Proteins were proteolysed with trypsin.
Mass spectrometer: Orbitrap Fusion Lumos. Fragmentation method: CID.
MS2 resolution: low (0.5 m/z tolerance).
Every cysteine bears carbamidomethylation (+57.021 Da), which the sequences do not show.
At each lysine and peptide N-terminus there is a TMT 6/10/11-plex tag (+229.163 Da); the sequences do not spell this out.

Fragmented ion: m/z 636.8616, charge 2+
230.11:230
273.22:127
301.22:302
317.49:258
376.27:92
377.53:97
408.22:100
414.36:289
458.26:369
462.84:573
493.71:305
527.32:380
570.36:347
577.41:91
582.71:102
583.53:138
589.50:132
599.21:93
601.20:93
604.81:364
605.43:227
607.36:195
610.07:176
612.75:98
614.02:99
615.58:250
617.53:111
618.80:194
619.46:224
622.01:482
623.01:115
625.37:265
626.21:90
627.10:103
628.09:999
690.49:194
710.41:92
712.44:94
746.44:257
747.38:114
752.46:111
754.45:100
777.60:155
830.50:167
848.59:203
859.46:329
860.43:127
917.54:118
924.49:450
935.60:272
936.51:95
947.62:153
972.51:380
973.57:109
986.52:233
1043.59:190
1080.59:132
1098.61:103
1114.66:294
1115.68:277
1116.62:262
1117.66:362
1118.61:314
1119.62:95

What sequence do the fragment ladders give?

The precursor has m/z 636.8616 and charge 2+, which gives a neutral mass of 1271.709 Da.

y series, C-terminal end first, starting from the mass of water plus a proton (19.018):
y(n) 746.44: +727.42 = residues left unassigned
y(n) 859.46: +113.02 = L/I
y(n) 972.51: +113.05 = L/I
Remaining mass between the last y ion and MH+: 300.21 = A with the terminal +229.16

b ions read from the N-terminal end; the starting point is a proton (1.007):
b1 301.22: +300.21 = A with the terminal +229.16
b2 414.36: +113.14 = L/I
b3 527.32: +112.96 = L/I
b4 690.49: +163.17 = Y
b5 777.60: +87.11 = S
b6 848.59: +70.99 = A
b7 935.60: +87.01 = S
b8 1098.61: +163.01 = Y
Difference between MH+ less water and the last b ion: 156.10 = R

For the matched peptide, ALIYSASYR, the calculated mass is 1271.708 Da. These steps cannot tell L from I.

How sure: firm, 99%
Interpreted peaks: a1 273.22; b1 301.22; y3-NH3 408.22; b2 414.36; b3 527.32; p-H2O++ 628.09; b4 690.49; y6 746.44; y6 isotope 747.38; b5 777.60; b6-H2O 830.50; b6 848.59; y7 859.46; y7 isotope 860.43; b7-H2O 917.54; b7 935.60; b7 isotope 936.51; y8 972.51; y8 isotope 973.57; b8-H2O 1080.59; b8 1098.61